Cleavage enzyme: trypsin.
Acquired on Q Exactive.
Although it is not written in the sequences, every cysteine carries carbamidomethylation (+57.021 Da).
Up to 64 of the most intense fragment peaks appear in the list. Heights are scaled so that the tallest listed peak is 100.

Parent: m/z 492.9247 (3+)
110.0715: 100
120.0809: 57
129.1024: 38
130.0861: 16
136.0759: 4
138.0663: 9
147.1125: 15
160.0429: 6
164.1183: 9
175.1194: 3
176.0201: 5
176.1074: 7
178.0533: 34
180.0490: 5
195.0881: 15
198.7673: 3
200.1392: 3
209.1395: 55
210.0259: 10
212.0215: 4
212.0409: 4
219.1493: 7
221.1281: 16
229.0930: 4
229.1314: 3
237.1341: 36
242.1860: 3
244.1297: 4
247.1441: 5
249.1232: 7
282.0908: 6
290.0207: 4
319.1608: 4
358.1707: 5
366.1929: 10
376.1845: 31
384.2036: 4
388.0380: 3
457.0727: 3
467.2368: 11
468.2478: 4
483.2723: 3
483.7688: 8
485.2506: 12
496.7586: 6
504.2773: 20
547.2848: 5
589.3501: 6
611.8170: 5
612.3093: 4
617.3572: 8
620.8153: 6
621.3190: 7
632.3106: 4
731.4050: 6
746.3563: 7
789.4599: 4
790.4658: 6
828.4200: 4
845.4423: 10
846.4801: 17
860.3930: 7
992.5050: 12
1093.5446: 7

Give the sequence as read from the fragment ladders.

Taking the precursor at m/z 492.9247 with its charge of 3+, we get a neutral mass of 1475.752 Da.

Series: y; read from: C-terminus; start: water plus a proton (19.018):
y1 147.1125: +128.0947 = K
y3 319.1608: +172.0483 = a gap consistent with D + G
y4 376.1845: +57.0237 = G
y5 504.2773: +128.0928 = K
y6 617.3572: +113.0799 = L/I
y7 731.4050: +114.0478 = N
y8 845.4423: +114.0373 = N
y9 992.5050: +147.0627 = F
y10 1093.5446: +101.0396 = T
End of the y ladder to MH+: 383.21 = an open gap

b series read N-terminus first; origin at a proton (1.007):
b2 237.1341: +236.1268 = a gap consistent with H + V
b3 384.2036: +147.0695 = F
b4 485.2506: +101.0470 = T
b5 632.3106: +147.0600 = F
b6 746.3563: +114.0457 = N
b7 860.3930: +114.0367 = N

From these steps alone: <gap 236.1268>FTFNNLKG<gap 172.0483>K. Any L could be I.

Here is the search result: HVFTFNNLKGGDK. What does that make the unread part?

HV weighs 236.127, for the gap of 236.1268.
GD weighs 172.048, for the gap of 172.0483.
Whole peptide: calculated 1475.752 Da, measured 1475.752.

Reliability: 99%
Peak labels: Imm-H = 110.0715 | Imm-F = 120.0809 | y1-H2O+ = 129.1024 | y1-NH3+ = 130.0861 | y1+ = 147.1125 | a2+ = 209.1395 | internal-VF-CO = 219.1493 | internal-FT-CO = 221.1281 | internal-NN = 229.0930 | b2+ = 237.1341 | internal-LK = 242.1860 | y2-H2O+ = 244.1297 | internal-VF = 247.1441 | internal-FT = 249.1232 | y3+ = 319.1608 | y4-H2O+ = 358.1707 | b3-H2O+ = 366.1929 | y4+ = 376.1845 | b3+ = 384.2036 | b4-H2O+ = 467.2368 | b4+ = 485.2506 | y9++ = 496.7586 | y5+ = 504.2773 | y10++ = 547.2848 | y11-H2O++ = 611.8170 | y11-NH3++ = 612.3093 | y6+ = 617.3572 | y11++ = 620.8153 | y11++ 13C = 621.3190 | b5+ = 632.3106 | y7+ = 731.4050 | b6+ = 746.3563 | y8-NH3+ = 828.4200 | y8+ = 845.4423 | b7+ = 860.3930 | y9+ = 992.5050 | y10+ = 1093.5446